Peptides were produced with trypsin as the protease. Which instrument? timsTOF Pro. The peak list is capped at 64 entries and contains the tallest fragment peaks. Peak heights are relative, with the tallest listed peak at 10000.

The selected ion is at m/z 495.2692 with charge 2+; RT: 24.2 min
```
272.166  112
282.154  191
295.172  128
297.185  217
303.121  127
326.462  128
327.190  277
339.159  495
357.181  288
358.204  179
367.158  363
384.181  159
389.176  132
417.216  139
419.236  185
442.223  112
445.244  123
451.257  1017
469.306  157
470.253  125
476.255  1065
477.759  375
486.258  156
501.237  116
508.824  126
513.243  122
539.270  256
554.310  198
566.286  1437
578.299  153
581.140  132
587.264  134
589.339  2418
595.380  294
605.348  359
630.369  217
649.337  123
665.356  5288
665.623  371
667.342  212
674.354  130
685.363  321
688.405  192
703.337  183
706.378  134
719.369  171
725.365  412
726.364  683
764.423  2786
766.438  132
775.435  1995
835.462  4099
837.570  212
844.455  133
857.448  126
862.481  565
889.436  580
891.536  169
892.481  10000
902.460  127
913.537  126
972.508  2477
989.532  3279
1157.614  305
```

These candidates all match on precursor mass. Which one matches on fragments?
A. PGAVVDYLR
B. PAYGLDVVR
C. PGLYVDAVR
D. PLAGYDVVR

It is A, PGAVVDYLR. The matched b and y ions number 5 for A, 2 for B, 2 for C and 1 for D.

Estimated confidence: 0.99
Fragment ions:
566.286  y4
665.356  y5
764.423  y6
835.462  y7
892.481  y8
989.532  precursor